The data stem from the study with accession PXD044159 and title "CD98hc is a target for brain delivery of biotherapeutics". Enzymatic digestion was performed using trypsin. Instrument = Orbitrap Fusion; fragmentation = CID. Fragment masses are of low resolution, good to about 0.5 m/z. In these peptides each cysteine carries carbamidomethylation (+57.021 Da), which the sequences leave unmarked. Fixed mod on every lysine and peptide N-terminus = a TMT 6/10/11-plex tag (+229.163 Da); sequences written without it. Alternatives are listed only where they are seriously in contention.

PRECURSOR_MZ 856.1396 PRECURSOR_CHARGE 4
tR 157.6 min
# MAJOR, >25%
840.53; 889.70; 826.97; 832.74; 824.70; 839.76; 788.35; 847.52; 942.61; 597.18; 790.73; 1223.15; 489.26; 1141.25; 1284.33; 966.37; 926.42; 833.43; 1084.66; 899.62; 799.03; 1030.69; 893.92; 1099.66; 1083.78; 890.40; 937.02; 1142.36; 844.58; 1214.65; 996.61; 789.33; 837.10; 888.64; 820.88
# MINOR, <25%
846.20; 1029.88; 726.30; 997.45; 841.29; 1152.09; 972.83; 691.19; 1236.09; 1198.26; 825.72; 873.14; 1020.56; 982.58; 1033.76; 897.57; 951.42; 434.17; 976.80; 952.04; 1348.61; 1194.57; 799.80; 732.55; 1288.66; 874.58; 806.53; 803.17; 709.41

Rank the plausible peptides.
* VGQSMNMGSDFDVFAHITNNTAEEYVCR | 99%

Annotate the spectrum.
- 434.17: y3 +VCR
- 597.18: y4 +Y
- 726.30: y5 +E
- 926.42: y7 +AE
- 839.76: y14 2+
- 1194.57: y20 2+
- 1223.15: y21 2+ +G
- 1288.66: y22 2+ +M
- 897.57: y23 3+ +N
- 846.20: b6
- 873.14: b14 2+
- 976.80: b16 2+ +AH
- 1033.76: b17 2+ +I
- 1083.78: b18 2+ +T
- 1198.26: b20 2+ +NN
- 1284.33: b22 2+ +TA
- 1348.61: b23 2+ +E
- 1141.25: b19 2+ or y9

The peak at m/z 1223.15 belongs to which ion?
The identity of the m/z 1223.15 peak is y21 2+: the last 21 residues (GSDFDVFAHITNNTAEEYVCR), charge 2+.

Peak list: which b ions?
b6, b14, b16, b17, b18, b20, b22 and b23.

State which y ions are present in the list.
y3, y4, y5, y7, y14, y20, y21, y22 and y23.